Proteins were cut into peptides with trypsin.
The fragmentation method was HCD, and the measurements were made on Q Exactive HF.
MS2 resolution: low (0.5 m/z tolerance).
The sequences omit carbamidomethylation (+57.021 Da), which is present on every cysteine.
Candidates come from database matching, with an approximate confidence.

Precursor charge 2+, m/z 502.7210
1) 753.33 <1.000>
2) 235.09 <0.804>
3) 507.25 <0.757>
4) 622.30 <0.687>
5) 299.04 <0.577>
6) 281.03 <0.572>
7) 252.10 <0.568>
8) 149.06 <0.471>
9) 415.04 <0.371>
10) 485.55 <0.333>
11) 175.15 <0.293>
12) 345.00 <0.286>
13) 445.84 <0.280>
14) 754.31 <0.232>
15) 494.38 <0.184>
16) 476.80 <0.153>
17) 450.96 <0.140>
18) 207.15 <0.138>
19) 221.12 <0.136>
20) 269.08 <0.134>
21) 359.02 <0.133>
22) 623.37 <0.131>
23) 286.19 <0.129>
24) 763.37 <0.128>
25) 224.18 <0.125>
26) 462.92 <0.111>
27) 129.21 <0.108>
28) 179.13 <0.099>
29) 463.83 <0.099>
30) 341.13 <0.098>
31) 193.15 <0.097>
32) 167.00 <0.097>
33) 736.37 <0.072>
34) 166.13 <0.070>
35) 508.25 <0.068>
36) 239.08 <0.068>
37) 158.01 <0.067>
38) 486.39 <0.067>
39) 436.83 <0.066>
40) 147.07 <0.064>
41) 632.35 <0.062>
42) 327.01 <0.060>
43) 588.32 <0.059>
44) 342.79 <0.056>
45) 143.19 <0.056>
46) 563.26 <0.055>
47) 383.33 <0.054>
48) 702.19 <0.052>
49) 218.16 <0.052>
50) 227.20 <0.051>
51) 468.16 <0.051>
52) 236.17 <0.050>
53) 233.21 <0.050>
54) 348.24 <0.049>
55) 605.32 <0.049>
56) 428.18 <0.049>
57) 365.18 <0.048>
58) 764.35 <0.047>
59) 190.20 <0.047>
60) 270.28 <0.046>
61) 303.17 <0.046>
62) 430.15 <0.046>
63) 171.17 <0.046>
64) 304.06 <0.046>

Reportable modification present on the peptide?
No, nothing to report.

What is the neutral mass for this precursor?
1003.427 Da, obtained as 2 × (m/z − 1.00728).

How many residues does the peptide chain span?
Residues: 8.

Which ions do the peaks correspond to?
175.15 → y1 +R
303.17 → y2 +Q
507.25 → y4 +GF
622.30 → y5 +D
753.33 → y6 +M
445.84 → y7^2+ +H
252.10 → b2 +NH
702.19 → b6
158.01 → y1-NH3
286.19 → y2-NH3
605.32 → y5-NH3
736.37 → y6-NH3
235.09 → b2-NH3
365.18 → b3-H2O
224.18 → a2
508.25 → y4 iso1
623.37 → y5 iso1
754.31 → y6 iso1

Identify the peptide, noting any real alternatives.
NHMDGFQR (99%)

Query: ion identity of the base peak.
The peak at m/z 753.33 is y6: the last 6 residues (MDGFQR), charge 1+.

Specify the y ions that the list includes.
y1, y2, y4, y5, y6 and y7.

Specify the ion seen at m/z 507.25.
That peak, m/z 507.25, is y4: the last 4 residues (GFQR), charge 1+.